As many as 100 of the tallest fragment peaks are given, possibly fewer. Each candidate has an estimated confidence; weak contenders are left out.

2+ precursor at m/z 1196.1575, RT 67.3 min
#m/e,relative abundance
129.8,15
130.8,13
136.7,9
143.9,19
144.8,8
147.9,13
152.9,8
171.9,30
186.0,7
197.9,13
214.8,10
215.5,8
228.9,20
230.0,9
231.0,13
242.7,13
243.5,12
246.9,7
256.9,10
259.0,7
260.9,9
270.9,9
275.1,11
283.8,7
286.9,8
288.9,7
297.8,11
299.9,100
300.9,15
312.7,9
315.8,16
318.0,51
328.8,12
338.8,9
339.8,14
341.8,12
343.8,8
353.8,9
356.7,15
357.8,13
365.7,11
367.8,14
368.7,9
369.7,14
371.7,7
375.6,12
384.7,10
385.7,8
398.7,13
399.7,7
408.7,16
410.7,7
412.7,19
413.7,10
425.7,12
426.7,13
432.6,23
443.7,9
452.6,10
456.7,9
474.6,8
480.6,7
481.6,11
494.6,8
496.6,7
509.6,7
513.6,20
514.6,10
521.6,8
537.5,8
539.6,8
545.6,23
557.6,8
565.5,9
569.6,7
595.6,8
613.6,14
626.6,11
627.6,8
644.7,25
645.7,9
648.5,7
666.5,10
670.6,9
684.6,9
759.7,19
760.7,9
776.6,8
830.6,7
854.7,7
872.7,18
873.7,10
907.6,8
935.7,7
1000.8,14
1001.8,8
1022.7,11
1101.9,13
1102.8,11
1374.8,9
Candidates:
1. AVQLNSLSGFC(+57.02)LTKLDVLDGLK (fairly high, 90%)
Modifications: carbamidomethylation on C11
Elemental formula: C106H179N27O33S
Calculated mass: 2390.2879 Da
Precursor mass error: +5.2 ppm
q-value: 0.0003
Source protein: Adenylosuccinate synthetase (purA, P0A7D6)
Residues: 319-340
Species: Escherichia coli
Neutral mass: 2390.300 Da
Marked peaks:
545.6 → y5+
644.7 → y6+
759.7 → y7+
872.7 → y8+
1101.9 → y10+
613.6 → b6+
626.6 → y6-H2O+
854.7 → y8-H2O+
509.6 → b5-NH3+
595.6 → b6-H2O+
1000.8 → b10-NH3+ or y9+
645.7 → y6+ iso1
760.7 → y7+ iso1
873.7 → y8+ iso1
1102.8 → y10+ iso1

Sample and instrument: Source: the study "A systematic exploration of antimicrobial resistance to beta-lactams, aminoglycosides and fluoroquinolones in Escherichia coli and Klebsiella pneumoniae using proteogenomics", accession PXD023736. The sample originates from Escherichia coli. The sample: material: cell pellet; medium: Mueller-Hinton II broth; time: overnight culture. Digested with trypsin. These are HCD spectra acquired on Orbitrap Fusion Lumos. Fragment tolerance: 0.5 m/z.